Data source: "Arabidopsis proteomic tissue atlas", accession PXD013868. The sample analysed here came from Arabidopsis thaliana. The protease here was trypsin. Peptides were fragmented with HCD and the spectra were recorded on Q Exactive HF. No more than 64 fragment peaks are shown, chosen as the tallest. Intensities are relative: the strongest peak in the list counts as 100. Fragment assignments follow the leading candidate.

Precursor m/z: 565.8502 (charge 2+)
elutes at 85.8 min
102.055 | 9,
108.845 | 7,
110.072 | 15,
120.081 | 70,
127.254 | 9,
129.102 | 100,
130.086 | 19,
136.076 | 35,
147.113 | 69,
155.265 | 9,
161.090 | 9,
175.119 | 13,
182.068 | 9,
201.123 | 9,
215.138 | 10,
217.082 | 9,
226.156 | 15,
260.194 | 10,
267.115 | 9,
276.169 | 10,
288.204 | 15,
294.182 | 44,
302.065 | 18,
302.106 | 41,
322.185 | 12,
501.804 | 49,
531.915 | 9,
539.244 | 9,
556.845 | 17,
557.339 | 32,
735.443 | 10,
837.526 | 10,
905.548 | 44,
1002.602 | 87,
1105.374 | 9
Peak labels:
- F immonium, 120.081
- y1-H2O, 129.102
- y1-NH3, 130.086
- y1, 147.113
- int(SL), 201.123
- b2, 226.156
- y2, 294.182
- y9²⁺, 501.804
- precursor-H2O²⁺, 556.845
- precursor-NH3²⁺, 557.339
- y6, 735.443
- b8, 837.526
- y8, 905.548
- y9, 1002.602
Call: KPGLLQSLFK
Probability: 98%
Modified residues: none | Chemical formula: C54H91N13O13 | Calculated monoisotopic mass: 1129.6859 Da | Mass error: -0.1 ppm | Matched intensity: 68% | Bond coverage: 5 of 9 | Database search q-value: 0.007 | Precursor neutral mass: 1129.686 Da | Residues whose order the peaks leave open: G3-L4, L5-L8